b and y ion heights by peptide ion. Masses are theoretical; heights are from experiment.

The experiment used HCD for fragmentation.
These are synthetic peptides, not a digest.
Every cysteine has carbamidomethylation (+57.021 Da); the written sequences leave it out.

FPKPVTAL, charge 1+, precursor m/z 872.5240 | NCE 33
203.139 3 = y2 | 245.128 32 = b2 | 304.187 24 = y3 | 373.223 62 = b3 | 403.255 2 = y4 | 470.276 12 = b4 |
500.308 100 = y5 | 569.345 42 = b5 | 628.403 40 = y6 | 670.392 23 = b6 | 725.456 18 = y7 | 741.429 32 = b7

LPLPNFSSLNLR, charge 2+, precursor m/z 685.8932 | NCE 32
175.119 4 = y1 | 211.144 76 = b2 | 288.203 2 = y2 | 324.228 13 = b3 | 402.246 3 = y3 | 421.281 1 = b4 |
515.330 2 = y4 | 524.283 65 = y9++ | 580.825 10 = y10++ | 602.362 10 = y5 | 629.351 8 = y11++ | 689.394 20 = y6 |
836.462 18 = y7 | 950.505 17 = y8 | 1047.558 100 = y9 | 1160.642 15 = y10 | 1257.695 3 = y11

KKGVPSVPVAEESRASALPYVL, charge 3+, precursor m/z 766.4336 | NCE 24
129.102 2 = b2++ | 132.102 2 = y1 | 231.170 10 = y2 | 413.287 4 = b4 | 491.286 17 = y4 | 603.330 5 = y11++ |
604.370 2 = y5 | 696.440 3 = b7 | 811.947 2 = b16++ | 847.465 20 = b17++ | 904.007 100 = b18++ | 1034.065 55 = b20++ |
1083.599 5 = b21++

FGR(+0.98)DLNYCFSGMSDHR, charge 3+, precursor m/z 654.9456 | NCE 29
156.593 4 = y2++ | 175.119 14 = y1 | 205.097 17 = b2 | 257.622 3 = y4++ | 312.178 75 = y2 | 323.142 5 = y5++ |
351.653 10 = y6++ | 362.182 15 = b3 | 395.169 19 = y7++ | 427.205 8 = y3 | 434.203 13 = b7++ | 468.703 15 = y8++ |
477.209 6 = b4 | 514.237 35 = y4 | 548.719 20 = y9++ | 590.293 2 = b5 | 630.250 24 = y10++ | 645.277 17 = y5 |
687.272 35 = y11++ | 702.299 68 = y6 | 704.336 16 = b6 | 743.814 19 = y12++ | 789.331 100 = y7 | 801.327 45 = y13++ |
867.400 8 = b7 | 879.870 1 = y14++ | 908.380 9 = y15++ | 936.399 71 = y8 | 1027.430 4 = b8 | 1096.430 28 = y9 |
1259.493 9 = y10 | 1373.536 4 = y11

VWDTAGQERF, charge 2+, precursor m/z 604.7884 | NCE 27
166.086 3 = y1 | 286.155 29 = b2 | 322.187 3 = y2 | 401.182 10 = b3 | 451.230 3 = y3 | 502.230 4 = b4 |
555.254 9 = y9++ | 573.267 3 = b5 | 579.289 4 = y4 | 636.310 30 = y5 | 707.347 20 = y6 | 758.347 3 = b7 |
808.395 32 = y7 | 923.422 100 = y8 | 1109.501 10 = y9

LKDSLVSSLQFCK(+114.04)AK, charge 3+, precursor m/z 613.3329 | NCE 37
147.113 19 = y1 | 218.150 16 = y2 | 242.186 14 = b2 | 310.663 3 = y4++ | 357.213 14 = b3 | 384.197 5 = y5++ |
444.245 15 = b4 | 460.288 52 = y3 | 557.329 26 = b5 | 620.318 81 = y4 | 656.398 20 = b6 | 743.430 9 = b7 |
767.387 100 = y5 | 830.462 24 = b8 | 895.445 30 = y6 | 943.546 6 = b9 | 1008.530 9 = y7 | 1095.562 7 = y8 |
1182.594 11 = y9 | 1281.662 3 = y10

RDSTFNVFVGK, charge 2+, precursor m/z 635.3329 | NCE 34
147.113 23 = y1 | 204.134 93 = y2 | 272.135 5 = b2 | 303.203 37 = y3 | 304.145 3 = b5++ | 359.167 2 = b3 |
361.167 16 = b6++ | 410.701 14 = b7++ | 450.271 18 = y4 | 460.215 13 = b4 | 484.235 2 = b8++ | 549.340 2 = y5 |
607.283 18 = b5 | 721.326 100 = b6 | 820.395 100 = b7 | 967.463 75 = b8 | 1066.532 23 = b9 | 1123.553 12 = b10

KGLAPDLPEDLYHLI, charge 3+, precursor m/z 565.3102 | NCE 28
132.102 1 = y1 | 245.186 5 = y2 | 291.666 1 = b6++ | 299.208 1 = b3 | 348.208 1 = b7++ | 370.245 13 = b4 |
382.245 11 = y3 | 396.734 1 = b8++ | 500.261 100 = y8++ | 545.308 12 = y4 | 556.803 2 = y9++ | 582.325 71 = b6 |
658.392 5 = y5 | 662.843 2 = y11++ | 695.409 94 = b7 | 725.372 2 = b13++ | 773.419 20 = y6 | 902.462 16 = y7 |
921.504 2 = b9 | 999.515 25 = y8 | 1036.531 5 = b10